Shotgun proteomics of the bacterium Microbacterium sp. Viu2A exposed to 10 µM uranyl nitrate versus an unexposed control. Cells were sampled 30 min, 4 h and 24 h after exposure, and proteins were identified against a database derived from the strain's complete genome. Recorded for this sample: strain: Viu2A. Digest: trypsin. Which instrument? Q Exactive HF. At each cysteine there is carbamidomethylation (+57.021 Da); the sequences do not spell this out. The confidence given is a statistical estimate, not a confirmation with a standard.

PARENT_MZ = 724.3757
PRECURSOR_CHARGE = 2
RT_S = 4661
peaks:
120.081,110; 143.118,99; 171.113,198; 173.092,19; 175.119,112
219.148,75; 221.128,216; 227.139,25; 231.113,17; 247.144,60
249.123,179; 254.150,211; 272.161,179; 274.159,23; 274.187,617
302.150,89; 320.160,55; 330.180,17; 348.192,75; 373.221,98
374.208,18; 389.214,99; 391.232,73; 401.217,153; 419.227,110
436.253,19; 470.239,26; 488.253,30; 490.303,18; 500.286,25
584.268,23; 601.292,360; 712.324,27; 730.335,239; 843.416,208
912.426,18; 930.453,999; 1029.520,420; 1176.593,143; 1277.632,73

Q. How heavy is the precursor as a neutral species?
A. 1446.737 Da. Working: subtract the proton mass 1.00728 from the m/z, then multiply by 2.

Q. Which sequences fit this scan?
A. VATFVSIEPDDVR
Conf.: almost certain, 99%

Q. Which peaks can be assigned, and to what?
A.
175.119  y1
274.187  y2
389.214  y3
601.292  y5
730.335  y6
843.416  y7
930.453  y8
1029.520  y9
1176.593  y10
1277.632  y11
171.113  b2
272.161  b3
419.227  b4
584.268  y5-NH3
712.324  y6-H2O
254.150  b3-H2O
401.217  b4-H2O
500.286  b5-H2O
143.118  a2
391.232  a4
173.092  internal-AT
219.148  internal-FV-CO
221.128  internal-TF-CO
231.113  internal-TF-H2O
247.144  internal-FV
249.123  internal-TF
302.150  internal-ATF-H2O
320.160  internal-ATF
330.180  internal-TFV-H2O
348.192  internal-TFV
120.081  imm F